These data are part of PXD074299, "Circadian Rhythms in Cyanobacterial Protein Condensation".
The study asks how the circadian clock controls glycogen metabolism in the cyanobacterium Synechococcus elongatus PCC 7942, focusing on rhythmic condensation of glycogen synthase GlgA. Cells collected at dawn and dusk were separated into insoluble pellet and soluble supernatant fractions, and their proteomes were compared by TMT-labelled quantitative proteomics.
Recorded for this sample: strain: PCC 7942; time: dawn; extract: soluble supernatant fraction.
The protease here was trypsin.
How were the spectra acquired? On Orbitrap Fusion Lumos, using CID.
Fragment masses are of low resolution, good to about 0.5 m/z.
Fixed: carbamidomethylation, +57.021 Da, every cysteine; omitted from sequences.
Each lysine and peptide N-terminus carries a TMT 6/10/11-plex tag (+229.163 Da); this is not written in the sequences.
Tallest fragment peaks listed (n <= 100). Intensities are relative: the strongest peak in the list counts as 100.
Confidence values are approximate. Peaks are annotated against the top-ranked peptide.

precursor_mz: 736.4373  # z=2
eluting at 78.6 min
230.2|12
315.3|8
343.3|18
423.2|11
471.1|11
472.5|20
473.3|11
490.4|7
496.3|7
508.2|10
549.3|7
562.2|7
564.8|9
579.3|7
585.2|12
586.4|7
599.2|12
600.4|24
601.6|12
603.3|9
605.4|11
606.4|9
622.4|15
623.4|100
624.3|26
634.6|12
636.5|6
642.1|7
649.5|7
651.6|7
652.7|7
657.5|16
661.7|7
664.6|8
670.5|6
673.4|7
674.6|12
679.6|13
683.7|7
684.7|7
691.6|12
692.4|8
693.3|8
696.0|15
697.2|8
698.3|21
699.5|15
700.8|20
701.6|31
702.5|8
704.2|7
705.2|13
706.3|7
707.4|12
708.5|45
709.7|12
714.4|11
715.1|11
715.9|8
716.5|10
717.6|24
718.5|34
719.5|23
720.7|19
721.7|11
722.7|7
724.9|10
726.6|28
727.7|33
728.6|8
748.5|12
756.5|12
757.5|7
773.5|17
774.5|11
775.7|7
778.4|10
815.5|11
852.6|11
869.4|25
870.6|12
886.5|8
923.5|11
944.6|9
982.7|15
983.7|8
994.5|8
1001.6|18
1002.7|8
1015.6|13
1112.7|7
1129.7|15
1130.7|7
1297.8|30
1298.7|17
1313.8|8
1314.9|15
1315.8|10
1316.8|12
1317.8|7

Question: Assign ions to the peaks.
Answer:
727.7 → prec-H2O++
1297.8 → b_10+
1001.6 → y_9+
343.3 → b_1+
1298.7 → b_10+ iso1
657.5 → b_4+
1129.7 → y_10+
982.7 → b_7+
756.5 → b_5+
852.6 → b_6-NH3+
815.5 → y_7+
716.5 → y_6+
603.3 → y_5+
944.6 → y_8+
315.3 → a_1+
1002.7 → y_9+ iso1
490.4 → y_4+
1130.7 → y_10+ iso1
757.5 → b_5+ iso1
1112.7 → y_10-NH3+

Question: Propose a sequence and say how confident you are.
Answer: LQGEVILSLDR
Confidence: firm, 99%
Lower-ranked matches: none

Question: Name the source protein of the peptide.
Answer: Probable porin (Synpcc7942_1463, Q31N76), residues 156 to 166 (other genes whose proteins hold it: 1).

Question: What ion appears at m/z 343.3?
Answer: Peak m/z 343.3 -> b_1+: the first residue (L), charge 1+.

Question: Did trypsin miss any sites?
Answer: None present.

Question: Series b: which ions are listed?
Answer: b1, b4, b5, b7 and b10.